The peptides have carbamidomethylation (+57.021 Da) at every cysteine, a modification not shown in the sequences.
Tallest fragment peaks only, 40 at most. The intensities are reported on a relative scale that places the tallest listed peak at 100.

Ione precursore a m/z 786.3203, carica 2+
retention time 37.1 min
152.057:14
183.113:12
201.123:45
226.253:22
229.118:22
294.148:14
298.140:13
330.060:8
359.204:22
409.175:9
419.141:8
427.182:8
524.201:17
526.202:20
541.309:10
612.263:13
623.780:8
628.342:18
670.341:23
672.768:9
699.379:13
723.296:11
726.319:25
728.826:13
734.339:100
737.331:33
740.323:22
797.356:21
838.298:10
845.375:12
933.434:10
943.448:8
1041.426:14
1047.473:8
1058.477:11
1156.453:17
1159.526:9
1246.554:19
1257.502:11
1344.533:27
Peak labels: 294.148: y2 +M[Oxidation]K | 409.175: y3 +D | 524.201: y4 +D | 734.339: y6 +PL | 933.434: y8 +AQ | 1047.473: y9 +N | 229.118: b2 +ID | 838.298: b7 | 670.341: y6-64 | 845.375: y7-17 | 298.140: b3-98 | 427.182: b4-98 | 612.263: b6-98 | 740.323: b7-98 | 201.123: a2 | 737.331: precursor-98^2
Peptide call: IDS[Phospho]ENAQPLDDM[Oxidation]K (confidence 99%)
Formula: C60H99N16O29PS
Bonds covered: 7 of 12
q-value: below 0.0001
From protein: L10-interacting MYB domain-containing protein (LIMYB, Q9FFJ8)
Precursor neutral mass: 1570.626 Da
Order not shown by the fragments: I1-D2, S3-E4, A6-Q7, P8-L9, M12-K13

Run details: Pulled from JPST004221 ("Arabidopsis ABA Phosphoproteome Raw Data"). The sample under study is from Arabidopsis thaliana. Recorded for this sample: strain: Col-0; genotype: wild type; material: shoot; treatment: abscisic acid (ABA); dose: 50 µM; time: 90 min; extract: phosphopeptide enrichment (HAMMOC). Digestion was done with trypsin. The peptide ions were fragmented by HCD; the mass spectrometer was Q Exactive.